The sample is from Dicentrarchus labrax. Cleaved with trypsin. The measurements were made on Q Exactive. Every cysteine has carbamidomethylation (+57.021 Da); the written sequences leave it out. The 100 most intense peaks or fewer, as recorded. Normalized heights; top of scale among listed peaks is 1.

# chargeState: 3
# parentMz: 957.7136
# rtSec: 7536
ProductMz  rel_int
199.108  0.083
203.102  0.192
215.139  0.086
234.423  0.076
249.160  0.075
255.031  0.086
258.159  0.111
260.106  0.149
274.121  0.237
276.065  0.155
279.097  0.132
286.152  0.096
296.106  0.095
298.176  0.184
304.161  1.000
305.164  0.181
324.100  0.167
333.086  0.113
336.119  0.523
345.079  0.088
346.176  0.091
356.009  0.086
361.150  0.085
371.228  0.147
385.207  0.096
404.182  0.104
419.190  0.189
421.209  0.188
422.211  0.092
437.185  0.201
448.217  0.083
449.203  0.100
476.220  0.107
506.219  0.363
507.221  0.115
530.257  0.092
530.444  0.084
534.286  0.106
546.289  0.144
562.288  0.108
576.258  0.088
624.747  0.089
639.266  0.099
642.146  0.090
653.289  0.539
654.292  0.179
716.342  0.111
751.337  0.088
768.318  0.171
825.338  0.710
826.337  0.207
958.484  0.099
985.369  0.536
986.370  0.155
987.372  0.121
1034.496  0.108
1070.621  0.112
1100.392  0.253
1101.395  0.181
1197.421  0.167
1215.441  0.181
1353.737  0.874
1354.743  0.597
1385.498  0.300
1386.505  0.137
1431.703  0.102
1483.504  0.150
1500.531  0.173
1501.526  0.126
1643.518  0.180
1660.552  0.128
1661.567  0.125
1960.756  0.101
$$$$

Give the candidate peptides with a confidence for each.
TTLCYLSSWVCDGNNDCGDFSDER
Certainty: 99%

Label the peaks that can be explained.
304.16 [y2]; 419.19 [y3]; 506.22 [y4]; 653.29 [y5]; 768.32 [y6]; 825.34 [y7]; 985.37 [y8]; 1100.39 [y9]; 1385.50 [y12]; 1500.53 [y13]; 1660.55 [y14]; 203.10 [b2]; 476.22 [b4]; 286.15 [y2-18]; 1197.42 [y10-17]; 1483.50 [y13-17]; 1643.52 [y14-17]; 298.18 [b3-18]; 215.14 [internal TL]; 260.11 [internal VC]; 274.12 [internal LC]; 276.07 [internal CD]; 296.11 [internal CY-28]; 324.10 [internal CY]; 333.09 [internal CDG]; 361.15 [internal SSW]; 437.19 [internal LCY]; 305.16 [y2 13C]; 507.22 [y4 13C]; 654.29 [y5 13C]; 826.34 [y7 13C]; 986.37 [y8 13C]; 987.37 [y8 13C2]; 1101.40 [y9 13C]; 1386.51 [y12 13C]; 1501.53 [y13 13C]; 1661.57 [y14 13C]

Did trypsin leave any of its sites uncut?
No missed cleavages.

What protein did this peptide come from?
Low density lipoprotein receptor-related protein 1Ab (LOC127376798, A0A8C4EJQ8), residues 2661 to 2684.

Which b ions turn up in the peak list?
b2 and b4.

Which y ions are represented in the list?
y2, y3, y4, y5, y6, y7, y8, y9, y12, y13 and y14.